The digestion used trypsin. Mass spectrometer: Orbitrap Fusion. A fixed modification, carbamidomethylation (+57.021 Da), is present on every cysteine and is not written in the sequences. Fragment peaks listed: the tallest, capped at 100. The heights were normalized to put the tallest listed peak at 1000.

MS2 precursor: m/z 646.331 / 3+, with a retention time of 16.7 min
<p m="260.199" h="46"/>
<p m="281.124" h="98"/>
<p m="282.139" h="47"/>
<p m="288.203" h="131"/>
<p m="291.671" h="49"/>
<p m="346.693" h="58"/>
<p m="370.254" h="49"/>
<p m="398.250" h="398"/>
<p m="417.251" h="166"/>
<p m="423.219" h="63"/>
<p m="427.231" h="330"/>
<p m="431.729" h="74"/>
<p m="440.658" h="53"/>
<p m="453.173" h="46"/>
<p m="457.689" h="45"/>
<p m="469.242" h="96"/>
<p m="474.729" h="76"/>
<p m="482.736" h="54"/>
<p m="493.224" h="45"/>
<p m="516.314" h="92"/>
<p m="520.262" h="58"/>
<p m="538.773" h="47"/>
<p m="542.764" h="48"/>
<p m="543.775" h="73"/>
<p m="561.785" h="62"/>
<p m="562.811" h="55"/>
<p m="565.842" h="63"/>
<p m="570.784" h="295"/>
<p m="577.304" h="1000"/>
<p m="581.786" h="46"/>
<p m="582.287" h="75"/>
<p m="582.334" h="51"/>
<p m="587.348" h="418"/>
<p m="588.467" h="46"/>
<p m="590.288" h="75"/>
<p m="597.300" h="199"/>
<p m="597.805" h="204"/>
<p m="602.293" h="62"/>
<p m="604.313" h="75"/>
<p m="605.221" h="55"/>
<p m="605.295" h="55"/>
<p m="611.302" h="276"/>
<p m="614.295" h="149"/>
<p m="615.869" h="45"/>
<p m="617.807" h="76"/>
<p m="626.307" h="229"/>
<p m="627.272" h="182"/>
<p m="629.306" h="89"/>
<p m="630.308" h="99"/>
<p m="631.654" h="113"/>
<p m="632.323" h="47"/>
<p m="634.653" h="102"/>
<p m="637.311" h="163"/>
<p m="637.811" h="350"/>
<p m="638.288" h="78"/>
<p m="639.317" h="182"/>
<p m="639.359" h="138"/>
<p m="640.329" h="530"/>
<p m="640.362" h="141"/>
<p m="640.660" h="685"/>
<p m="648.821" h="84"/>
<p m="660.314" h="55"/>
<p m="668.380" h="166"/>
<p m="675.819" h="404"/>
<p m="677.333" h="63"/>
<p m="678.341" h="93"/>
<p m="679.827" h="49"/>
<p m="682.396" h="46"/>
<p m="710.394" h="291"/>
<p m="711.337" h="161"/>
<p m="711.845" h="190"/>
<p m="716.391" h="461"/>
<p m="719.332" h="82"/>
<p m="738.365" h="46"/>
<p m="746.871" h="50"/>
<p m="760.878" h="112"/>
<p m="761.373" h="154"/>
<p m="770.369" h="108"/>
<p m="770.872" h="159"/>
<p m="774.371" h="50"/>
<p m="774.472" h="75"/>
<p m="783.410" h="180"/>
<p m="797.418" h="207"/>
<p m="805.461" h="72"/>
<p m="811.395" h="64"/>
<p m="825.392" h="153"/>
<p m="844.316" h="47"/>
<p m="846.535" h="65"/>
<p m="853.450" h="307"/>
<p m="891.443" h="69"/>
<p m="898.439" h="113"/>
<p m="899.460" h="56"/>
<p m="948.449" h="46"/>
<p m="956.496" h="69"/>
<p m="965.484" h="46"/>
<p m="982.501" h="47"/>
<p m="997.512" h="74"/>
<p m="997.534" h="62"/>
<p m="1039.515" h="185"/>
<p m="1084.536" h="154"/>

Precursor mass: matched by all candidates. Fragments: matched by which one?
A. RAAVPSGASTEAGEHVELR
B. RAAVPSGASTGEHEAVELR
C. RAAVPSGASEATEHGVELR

Best fit: B

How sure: firm
Fragment assignments:
640.660 parent-NH3+++
640.329 parent-H2O+++
716.391 y6
587.348 y5
675.819 b14++
398.250 b4
427.231 y7++
853.450 y7
570.784 y10++
710.394 b8
611.302 b13++
797.418 b9
1039.515 y9
417.251 y3
711.337 b15++
770.872 y15++ isotope
761.373 y15-H2O++
1084.536 b12
825.392 b17++
614.295 y11++
639.359 b7
288.203 y2
760.878 b16++
770.369 y15++
469.242 b11-H2O++
678.341 y13++
516.314 y4
811.395 y16-NH3++
561.785 y10-H2O++
602.293 b13-H2O++
346.693 b8-H2O++
520.262 y9++
605.295 y11-H2O++
482.736 y8-H2O++
582.334 b6
291.671 b6++
370.254 a4
542.764 b12++
982.501 y8
453.173 int(GEHE)
682.396 a8
965.484 y8-NH3